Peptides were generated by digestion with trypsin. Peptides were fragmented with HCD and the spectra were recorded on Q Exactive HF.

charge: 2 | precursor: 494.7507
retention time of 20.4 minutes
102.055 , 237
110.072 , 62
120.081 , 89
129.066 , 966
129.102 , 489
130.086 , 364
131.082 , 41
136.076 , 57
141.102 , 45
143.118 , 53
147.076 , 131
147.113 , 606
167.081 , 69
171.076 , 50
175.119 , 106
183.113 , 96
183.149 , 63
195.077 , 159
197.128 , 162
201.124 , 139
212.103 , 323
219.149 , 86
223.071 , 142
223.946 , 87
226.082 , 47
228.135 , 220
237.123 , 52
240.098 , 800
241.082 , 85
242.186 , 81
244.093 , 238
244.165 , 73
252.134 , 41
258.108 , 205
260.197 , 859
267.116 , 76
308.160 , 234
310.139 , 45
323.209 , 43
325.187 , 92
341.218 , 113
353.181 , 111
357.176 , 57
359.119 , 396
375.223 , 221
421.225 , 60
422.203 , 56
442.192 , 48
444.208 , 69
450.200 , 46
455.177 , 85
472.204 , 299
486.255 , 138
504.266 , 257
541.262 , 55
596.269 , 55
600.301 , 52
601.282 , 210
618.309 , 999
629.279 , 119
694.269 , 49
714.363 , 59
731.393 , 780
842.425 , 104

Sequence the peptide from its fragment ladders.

The 2+ precursor ion, m/z 494.7507, has neutral mass 987.487 Da.

y ladder (C-terminus first), start = water + proton (19.018):
y1 147.113: +128.095 = K
y2 260.197: +113.084 = L/I
y3 375.223: +115.026 = D
y4 504.266: +129.043 = E
y5 618.309: +114.043 = N
y6 731.393: +113.084 = L/I
Difference between MH+ and the last y ion: 257.10 = possibly A + W, or C(+57.02) + P, or E + Q

Putting the steps together: <257.10>LNEDLK. This is not a full sequence. Each L may be isoleucine.

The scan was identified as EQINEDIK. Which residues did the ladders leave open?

The gap of 257.10 is EQ, calculated 257.101.
Calculated mass 987.487 Da; observed 987.487 Da.

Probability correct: 0.99
Explained peaks:
mz,ion
102.055,a1
129.102,y1-H2O
130.086,y1-NH3
147.113,y1
226.082,NE-H2O internal
228.135,IN internal
240.098,b2-H2O
241.082,b2-NH3
242.186,y2-H2O
244.093,NE internal
258.108,b2
260.197,y2
353.181,b3-H2O
357.176,INE internal
359.119,NED internal
375.223,y3
421.225,y7-H2O++
472.204,INED internal
486.255,y4-H2O
504.266,y4
596.269,b5-H2O
600.301,y5-H2O
601.282,y5-NH3
618.309,y5
714.363,y6-NH3
731.393,y6
842.425,y7-NH3